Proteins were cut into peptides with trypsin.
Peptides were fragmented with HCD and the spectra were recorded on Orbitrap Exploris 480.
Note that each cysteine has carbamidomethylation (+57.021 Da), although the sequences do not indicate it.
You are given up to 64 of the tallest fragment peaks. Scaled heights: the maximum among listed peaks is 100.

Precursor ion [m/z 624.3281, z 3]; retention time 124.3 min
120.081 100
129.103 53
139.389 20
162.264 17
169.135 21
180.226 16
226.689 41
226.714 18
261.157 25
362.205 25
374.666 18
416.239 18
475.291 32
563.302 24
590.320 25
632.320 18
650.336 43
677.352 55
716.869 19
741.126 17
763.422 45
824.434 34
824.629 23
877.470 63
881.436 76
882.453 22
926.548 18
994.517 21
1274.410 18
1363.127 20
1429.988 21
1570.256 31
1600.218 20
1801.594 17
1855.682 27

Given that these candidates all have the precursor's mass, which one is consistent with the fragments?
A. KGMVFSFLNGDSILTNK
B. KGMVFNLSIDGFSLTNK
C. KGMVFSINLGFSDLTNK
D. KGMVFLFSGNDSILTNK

Chosen: C (KGMVFSINLGFSDLTNK). Count of matched b and y ions: 6 for A, 9 for B, 12 for C and 5 for D.

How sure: 0.99
Fragment assignments: 120.081 is F immonium; 129.103 is y1-18; 261.157 is y2; 362.205 is y3; 416.239 is b4; 475.291 is y4; 563.302 is b5; 590.320 is y5; 632.320 is b6-18; 650.336 is b6; 677.352 is y6; 763.422 is b7; 877.470 is b8; 881.436 is y8; 994.517 is y9